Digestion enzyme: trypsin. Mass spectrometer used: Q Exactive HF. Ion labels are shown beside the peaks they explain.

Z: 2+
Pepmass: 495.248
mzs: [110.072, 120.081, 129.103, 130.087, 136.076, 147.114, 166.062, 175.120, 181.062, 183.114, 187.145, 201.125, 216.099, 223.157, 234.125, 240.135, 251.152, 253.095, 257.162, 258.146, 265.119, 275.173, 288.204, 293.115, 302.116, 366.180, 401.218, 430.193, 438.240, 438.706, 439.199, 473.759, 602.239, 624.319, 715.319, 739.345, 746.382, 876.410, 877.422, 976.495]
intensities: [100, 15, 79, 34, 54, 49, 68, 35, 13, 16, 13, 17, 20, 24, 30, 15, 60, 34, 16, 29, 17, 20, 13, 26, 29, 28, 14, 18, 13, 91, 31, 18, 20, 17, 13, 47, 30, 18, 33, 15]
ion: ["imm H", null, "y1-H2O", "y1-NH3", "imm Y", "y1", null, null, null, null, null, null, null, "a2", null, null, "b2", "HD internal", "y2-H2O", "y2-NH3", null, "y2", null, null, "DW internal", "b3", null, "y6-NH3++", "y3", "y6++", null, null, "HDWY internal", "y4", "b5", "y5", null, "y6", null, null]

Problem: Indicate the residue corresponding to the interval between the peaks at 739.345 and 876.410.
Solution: The spacing comes out at 137.065. That corresponds to histidine (H), residue mass 137.059.

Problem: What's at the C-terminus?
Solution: Lysine [K].

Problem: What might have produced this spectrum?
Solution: IHDWYQK
Reliability: 99%

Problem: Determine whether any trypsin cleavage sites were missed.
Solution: None present.

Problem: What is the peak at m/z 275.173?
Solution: m/z 275.173 is y2: the last 2 residues (QK), charge 1+.